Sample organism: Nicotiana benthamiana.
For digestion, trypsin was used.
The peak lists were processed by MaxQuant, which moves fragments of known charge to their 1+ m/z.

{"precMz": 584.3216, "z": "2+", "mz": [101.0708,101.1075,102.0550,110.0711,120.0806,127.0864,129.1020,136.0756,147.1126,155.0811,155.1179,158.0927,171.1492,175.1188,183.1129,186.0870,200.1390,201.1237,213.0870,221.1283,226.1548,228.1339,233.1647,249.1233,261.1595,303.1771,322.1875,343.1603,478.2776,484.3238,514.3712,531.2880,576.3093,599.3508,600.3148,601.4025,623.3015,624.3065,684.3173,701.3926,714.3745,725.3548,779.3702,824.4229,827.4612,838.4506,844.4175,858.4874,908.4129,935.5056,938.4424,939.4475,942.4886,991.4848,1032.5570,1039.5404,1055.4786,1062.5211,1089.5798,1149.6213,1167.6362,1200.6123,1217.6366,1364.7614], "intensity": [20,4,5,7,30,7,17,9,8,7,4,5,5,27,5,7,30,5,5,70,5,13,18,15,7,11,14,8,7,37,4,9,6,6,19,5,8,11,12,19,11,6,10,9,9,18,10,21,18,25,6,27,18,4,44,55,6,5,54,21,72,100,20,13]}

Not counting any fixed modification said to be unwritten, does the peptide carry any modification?
Yes, it is modified: deamidation on N5.

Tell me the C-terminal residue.
Arginine (R)

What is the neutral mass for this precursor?
Mass (neutral) 1166.629 Da, computed as (m/z − 1.00728) × 2.

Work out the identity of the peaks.
175.1188,y1
484.3238,y4
599.3508,y5
714.3745,y6
827.4612,y7
942.4886,y8
1039.5404,y9
226.1548,b2
684.3173,b6
158.0927,y1-NH3
101.1075,a1
1167.6362,p

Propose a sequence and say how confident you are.
KPDLN(deam)DPVLR
Conf.: 99%
Alternatives: none close

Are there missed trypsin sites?
It has none.

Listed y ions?
y1, y4, y5, y6, y7, y8 and y9.

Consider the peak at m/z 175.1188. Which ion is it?
It is y1 at m/z 175.1188: the last residue (R), charge 1+.